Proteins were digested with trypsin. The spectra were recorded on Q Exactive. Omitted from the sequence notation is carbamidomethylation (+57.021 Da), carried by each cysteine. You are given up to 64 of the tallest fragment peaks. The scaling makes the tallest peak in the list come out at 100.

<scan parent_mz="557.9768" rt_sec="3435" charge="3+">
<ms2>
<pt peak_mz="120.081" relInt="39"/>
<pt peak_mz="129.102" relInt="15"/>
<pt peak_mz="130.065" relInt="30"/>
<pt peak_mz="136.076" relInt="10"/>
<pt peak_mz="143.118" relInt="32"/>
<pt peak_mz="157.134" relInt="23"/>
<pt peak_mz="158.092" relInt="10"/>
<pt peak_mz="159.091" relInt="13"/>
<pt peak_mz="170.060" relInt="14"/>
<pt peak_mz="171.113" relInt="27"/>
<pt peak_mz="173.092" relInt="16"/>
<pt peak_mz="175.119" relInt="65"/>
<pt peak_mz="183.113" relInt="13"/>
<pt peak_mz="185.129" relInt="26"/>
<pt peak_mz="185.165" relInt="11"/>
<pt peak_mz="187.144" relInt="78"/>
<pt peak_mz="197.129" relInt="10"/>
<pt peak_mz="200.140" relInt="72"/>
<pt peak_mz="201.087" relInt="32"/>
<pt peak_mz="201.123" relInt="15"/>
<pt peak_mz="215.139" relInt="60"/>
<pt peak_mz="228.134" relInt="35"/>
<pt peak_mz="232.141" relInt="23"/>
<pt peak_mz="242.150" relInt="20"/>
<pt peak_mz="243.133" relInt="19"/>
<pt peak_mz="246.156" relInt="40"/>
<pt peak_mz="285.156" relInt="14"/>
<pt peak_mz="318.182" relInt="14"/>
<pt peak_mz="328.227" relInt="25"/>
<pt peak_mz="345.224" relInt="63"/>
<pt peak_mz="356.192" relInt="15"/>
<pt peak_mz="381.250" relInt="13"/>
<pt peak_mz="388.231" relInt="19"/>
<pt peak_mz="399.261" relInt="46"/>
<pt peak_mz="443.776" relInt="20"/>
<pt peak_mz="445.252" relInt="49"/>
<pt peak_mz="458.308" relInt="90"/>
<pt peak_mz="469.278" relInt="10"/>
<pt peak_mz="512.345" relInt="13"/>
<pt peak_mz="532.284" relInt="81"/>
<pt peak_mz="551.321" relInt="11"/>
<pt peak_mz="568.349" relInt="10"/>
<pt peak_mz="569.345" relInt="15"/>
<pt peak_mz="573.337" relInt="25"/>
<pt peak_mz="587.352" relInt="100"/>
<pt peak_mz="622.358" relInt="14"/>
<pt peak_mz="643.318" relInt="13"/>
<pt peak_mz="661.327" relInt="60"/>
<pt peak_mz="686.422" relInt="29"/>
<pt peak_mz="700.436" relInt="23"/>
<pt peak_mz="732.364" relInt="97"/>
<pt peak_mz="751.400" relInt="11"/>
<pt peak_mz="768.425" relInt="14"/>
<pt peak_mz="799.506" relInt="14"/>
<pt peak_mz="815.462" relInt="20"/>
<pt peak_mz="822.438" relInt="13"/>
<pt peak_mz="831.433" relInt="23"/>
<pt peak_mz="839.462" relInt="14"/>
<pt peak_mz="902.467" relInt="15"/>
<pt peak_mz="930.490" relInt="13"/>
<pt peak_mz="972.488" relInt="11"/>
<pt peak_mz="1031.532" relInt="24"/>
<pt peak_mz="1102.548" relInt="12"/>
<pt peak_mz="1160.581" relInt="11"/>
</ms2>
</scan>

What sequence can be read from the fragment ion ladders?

Charge 3+ and m/z 557.9768 put the neutral mass of the precursor at 1670.909 Da.

Starting from water plus a proton (19.018), the y series reads from the C-terminus:
y1 175.119: +156.101 = R
y2 246.156: +71.037 = A
y3 345.224: +99.068 = V
y4 458.308: +113.084 = L/I
y5 587.352: +129.044 = E
y6 700.436: +113.084 = L/I
y7 815.462: +115.026 = D
y8 930.490: +115.028 = D
y9 1031.532: +101.042 = T
y10 1160.581: +129.049 = E
Gap from the last y ion to MH+: 511.33 = a stretch that the mass alone does not identify

The b-ion series, read from the N-terminus, with a start of 1.007 (one proton):
b2 215.139: +214.132 = possibly L/I + T
b3 328.227: +113.088 = L/I
b4 399.261: +71.034 = A
b5 512.345: +113.084 = L/I
b ion 972.488: +460.143 = a stretch that the mass alone does not identify

Combined: [214.132]LALETDDLELVAR. These steps give only the mass of each gap. Read L as L or I.

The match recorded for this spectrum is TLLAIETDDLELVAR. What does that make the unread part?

Gap 214.132 -> TL (214.132)
The peptide's calculated mass is 1670.909 Da.

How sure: 0.99
Ions assigned:
y1: 175.12
y2: 246.16
y3: 345.22
y4: 458.31
y5: 587.35
y6: 700.44
y7: 815.46
y8: 930.49
y9: 1031.53
y10: 1160.58
b2: 215.14
b3: 328.23
b4: 399.26
b5: 512.35
b9: 972.49
y1-NH3: 158.09
y5-H2O: 569.35
b2-H2O: 197.13
b4-H2O: 381.25
a2: 187.14
internal VA-CO: 143.12
internal LA-CO: 157.13
internal VA: 171.11
internal LA: 185.13
internal IE: 243.13
Likely co-fragmented peptide: NLGALVAEAVAESGGVGR (3+), giving b2 228.13, y2 232.14, b3 285.16, b4 356.19, y4 388.23, y5 445.25, b5 469.28, y6 532.28, b6 568.35, y7 661.33, y8 732.36, b8 768.43, y9 831.43, b9 839.46, y10 902.47, y12 1102.55